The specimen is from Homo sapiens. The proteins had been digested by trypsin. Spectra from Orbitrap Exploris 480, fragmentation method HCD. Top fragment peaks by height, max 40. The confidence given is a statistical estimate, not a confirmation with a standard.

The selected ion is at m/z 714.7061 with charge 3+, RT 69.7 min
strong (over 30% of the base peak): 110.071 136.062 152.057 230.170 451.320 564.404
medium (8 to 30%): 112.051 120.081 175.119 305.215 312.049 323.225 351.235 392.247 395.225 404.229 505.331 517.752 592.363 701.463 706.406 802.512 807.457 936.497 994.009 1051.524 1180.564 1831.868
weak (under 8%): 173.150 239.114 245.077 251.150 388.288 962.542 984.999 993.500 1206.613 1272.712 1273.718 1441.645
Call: (+304.21)-SLSNTEDEC(+57.02)THLK(+304.21) (confident)
Modifications: a TMTpro tag on the N-terminus, carbamidomethylation on C9 and a TMTpro tag on K13
Formula: C77[13C]14H150N20[15N]4O32S
Matched intensity: 61%
Taxon: Homo sapiens
Residues whose order the peaks leave open: none
Annotated peaks:
451.320: y1 +K(+304.21)
564.404: y2 +L
701.463: y3 +H
351.235: y3^2
802.512: y4 +T
962.542: y5 +C(+57.02)
1206.613: y7 +DE
392.247: b1 +(+304.21)-S
505.331: b2 +L
592.363: b3 +S
706.406: b4 +N
807.457: b5 +T
936.497: b6 +E
1051.524: b7 +D
1180.564: b8 +E
1441.645: b10 +C(+57.02)T
239.114: internal-TH
245.077: internal-ED
251.150: internal-HL
110.071: H immonium
305.215: tag ion